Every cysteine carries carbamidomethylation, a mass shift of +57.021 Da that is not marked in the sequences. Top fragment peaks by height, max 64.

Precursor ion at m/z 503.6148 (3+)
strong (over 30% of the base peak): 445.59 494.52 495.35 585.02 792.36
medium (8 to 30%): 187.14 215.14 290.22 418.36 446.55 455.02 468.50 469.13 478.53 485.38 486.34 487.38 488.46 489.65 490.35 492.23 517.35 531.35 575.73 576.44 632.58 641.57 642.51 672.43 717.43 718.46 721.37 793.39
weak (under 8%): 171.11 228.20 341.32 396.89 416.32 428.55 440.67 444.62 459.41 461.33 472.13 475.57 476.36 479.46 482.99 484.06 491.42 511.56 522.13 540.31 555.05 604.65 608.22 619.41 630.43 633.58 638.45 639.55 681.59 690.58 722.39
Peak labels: 531.35 (y5), 482.99 (y9(2+)), 585.02 (y11(2+) +FG), 641.57 (y12(2+) +I), 488.46 (b5), 489.65 (b10(2+)), 540.31 (b11(2+) +T), 792.36 (b8-18), 517.35 (a6), 632.58 (b13(2+) or y12-18(2+)), 793.39 (b8-18+i)
Best candidate: GAVIFGHQPATIAAR
Estimated confidence: confident, 99%
Alternatives: none
PTMs: none
Molecular formula: C68H109N21O18
Intensity explained: 23%
Cleavages seen: 6 of 14
Measured neutral mass: 1507.823 Da

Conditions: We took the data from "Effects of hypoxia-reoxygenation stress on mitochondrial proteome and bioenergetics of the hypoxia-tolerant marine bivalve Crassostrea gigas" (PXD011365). Derived from Magallana gigas. Experimental condition: material: gill mitochondria; extract: phosphoprotein-enriched mitochondrial proteins. The sample was digested using trypsin. Expect fragment mass errors of up to 0.5 m/z.